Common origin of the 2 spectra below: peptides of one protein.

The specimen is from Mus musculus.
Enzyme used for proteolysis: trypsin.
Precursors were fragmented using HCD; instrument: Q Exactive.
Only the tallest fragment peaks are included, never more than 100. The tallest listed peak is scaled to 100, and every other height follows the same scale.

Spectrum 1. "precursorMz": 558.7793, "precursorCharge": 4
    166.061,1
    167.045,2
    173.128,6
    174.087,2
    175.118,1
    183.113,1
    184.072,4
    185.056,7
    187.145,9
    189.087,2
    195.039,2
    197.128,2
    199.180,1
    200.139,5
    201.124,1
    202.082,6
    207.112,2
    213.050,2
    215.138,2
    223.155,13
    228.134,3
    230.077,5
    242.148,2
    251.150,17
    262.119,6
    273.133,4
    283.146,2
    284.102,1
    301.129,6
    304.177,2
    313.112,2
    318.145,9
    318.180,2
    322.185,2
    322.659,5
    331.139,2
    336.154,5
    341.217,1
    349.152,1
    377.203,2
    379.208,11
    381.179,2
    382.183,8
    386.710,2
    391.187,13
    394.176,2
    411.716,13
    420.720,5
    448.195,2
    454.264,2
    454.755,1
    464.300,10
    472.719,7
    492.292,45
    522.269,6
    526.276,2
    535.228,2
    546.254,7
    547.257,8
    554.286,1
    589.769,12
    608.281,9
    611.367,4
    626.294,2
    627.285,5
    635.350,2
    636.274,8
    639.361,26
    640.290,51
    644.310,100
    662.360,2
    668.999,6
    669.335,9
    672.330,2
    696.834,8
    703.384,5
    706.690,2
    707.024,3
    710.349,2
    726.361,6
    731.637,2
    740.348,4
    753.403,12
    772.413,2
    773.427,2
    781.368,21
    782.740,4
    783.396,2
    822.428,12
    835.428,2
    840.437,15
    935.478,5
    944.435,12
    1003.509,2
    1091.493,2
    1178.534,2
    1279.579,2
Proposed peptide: HLAGLFNSITSFYHPSNNGR
Reliability: 99%
What each peak is: 173.128 = internal-SI-CO | 174.087 = internal-NS-CO | 175.118 = y1 | 183.113 = internal-SI-H2O | 184.072 = internal-NS-H2O | 187.145 = internal-IT-CO | 189.087 = internal-TS | 197.128 = internal-IT-H2O | 201.124 = internal-SI | 202.082 = internal-NS | 215.138 = internal-IT | 223.155 = a2 | 242.148 = internal-LAG | 251.150 = b2 | 262.119 = internal-FN | 273.133 = internal-YH-CO | 301.129 = internal-YH | 304.177 = b3-H2O | 318.145 = internal-TSF-H2O | 318.180 = internal-GLF | 322.185 = b3 | 322.659 = y6++ | 331.139 = internal-FNS-H2O | 336.154 = internal-TSF | 349.152 = internal-FNS | 377.203 = b7++ | 379.208 = b4 | 382.183 = y7-H2O++ | 391.187 = y7++ | 411.716 = b8-H2O++ | 420.720 = b8++ | 448.195 = internal-FYH | 464.300 = a5 | 472.719 = y8++ | 492.292 = b5 | 535.228 = internal-SFYH | 546.254 = y9++ | 547.257 = y5 | 589.769 = y10++ | 611.367 = a6 | 626.294 = y6-H2O | 627.285 = y6-NH3 | 639.361 = b6 | 640.290 = y11++ | 644.310 = y6 | 696.834 = y12++ | 726.361 = b13++ | 740.348 = y13++ | 753.403 = b7 | 781.368 = y7 | 822.428 = b8-H2O | 840.437 = b8 | 944.435 = y8 | 1091.493 = y9 | 1178.534 = y10 | 1279.579 = y11
Looks chimeric with: DNTINLIHTFRDYLHYHIKC(+57.02)SK/5 at m/z 558.49, with 230.077 = b2 | 394.176 = y3 | 522.269 = y4 | 635.350 = y5 | 772.413 = y6 | 935.478 = y7

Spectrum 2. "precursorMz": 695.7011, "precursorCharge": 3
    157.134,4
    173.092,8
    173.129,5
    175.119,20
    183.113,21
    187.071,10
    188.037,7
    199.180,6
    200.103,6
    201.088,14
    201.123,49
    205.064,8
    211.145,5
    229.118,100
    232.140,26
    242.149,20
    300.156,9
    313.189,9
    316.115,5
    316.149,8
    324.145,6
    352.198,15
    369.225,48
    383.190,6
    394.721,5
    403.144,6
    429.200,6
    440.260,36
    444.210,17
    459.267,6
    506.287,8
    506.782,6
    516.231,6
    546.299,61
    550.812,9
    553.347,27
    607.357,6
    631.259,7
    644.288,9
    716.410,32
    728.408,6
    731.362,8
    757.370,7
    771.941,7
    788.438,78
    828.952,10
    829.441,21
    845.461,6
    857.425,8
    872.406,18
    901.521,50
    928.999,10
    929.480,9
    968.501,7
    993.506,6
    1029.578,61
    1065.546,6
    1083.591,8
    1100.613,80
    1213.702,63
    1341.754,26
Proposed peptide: LDAESDLQLAQIK(+114.04)SNLGR
Reliability: 99%
What each peak is: 173.092 = internal-AE-CO | 175.119 = y1 | 187.071 = internal-DA | 200.103 = internal-AQ | 201.088 = internal-AE | 201.123 = a2 | 229.118 = b2 | 232.140 = y2 | 242.149 = internal-LQ | 300.156 = b3 | 313.189 = internal-QLA | 316.115 = internal-DAE | 316.149 = internal-SDL | 394.721 = y6++ | 403.144 = internal-DAES | 429.200 = b4 | 444.210 = internal-SDLQ | 459.267 = y4 | 506.287 = y8-H2O++ | 506.782 = y8-NH3++ | 516.231 = b5 | 546.299 = y5 | 550.812 = y9++ | 607.357 = y10++ | 631.259 = b6 | 788.438 = y6 | 828.952 = y14++ | 872.406 = b8 | 901.521 = y7 | 928.999 = y16++ | 1029.578 = y8 | 1083.591 = y9-NH3 | 1100.613 = y9 | 1213.702 = y10 | 1341.754 = y11
Looks chimeric with: GM(+15.99)LSTHLTSM(+15.99)FEYLAPPR/3 at m/z 695.00, with 205.064 = b2 | 369.225 = y3 | 440.260 = y4 | 553.347 = y5 | 716.410 = y6

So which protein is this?
Proteasome activator complex subunit 4 (Psme4, Q5SSW2).